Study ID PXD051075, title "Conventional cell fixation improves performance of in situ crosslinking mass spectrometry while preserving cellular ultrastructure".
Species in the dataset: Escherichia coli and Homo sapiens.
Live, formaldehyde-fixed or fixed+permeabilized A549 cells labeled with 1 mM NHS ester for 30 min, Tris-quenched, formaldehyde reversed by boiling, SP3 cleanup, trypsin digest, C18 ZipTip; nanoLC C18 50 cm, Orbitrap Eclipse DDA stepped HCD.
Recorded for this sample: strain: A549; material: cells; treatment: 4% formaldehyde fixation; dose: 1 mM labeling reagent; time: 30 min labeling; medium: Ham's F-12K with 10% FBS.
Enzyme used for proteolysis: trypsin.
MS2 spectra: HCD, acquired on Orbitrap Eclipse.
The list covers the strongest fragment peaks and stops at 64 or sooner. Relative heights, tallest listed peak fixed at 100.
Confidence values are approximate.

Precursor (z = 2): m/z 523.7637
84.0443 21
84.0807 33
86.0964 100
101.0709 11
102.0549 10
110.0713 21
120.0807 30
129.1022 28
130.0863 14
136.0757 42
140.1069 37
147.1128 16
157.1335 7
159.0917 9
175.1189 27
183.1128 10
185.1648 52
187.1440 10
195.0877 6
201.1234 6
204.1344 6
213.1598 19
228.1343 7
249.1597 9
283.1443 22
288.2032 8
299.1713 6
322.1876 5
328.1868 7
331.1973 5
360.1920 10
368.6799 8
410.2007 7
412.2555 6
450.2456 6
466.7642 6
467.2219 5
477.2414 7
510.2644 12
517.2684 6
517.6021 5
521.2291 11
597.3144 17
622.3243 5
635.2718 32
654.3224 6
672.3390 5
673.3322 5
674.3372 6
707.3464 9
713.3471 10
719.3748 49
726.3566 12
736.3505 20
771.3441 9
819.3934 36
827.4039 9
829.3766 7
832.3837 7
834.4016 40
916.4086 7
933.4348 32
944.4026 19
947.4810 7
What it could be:
1) INK[Propionyl]NC[Carbamidomethyl]WR [highly likely, 90%]
Modified residues: propionylation on K3 and carbamidomethylation on C5; Share of listed intensity explained: 27%; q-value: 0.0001; Protein's organism: Homo sapiens; Order not fixed by the main ion series: C5-W6
Explained peaks:
86.0964 → imm. L/I
159.0917 → imm. W
175.1189 → y1
228.1343 → b2
410.2007 → y5(2+)
412.2555 → b3
467.2219 → y6(2+)
521.2291 → y3
635.2718 → y4
819.3934 → y5
916.4086 → y6-NH3
933.4348 → y6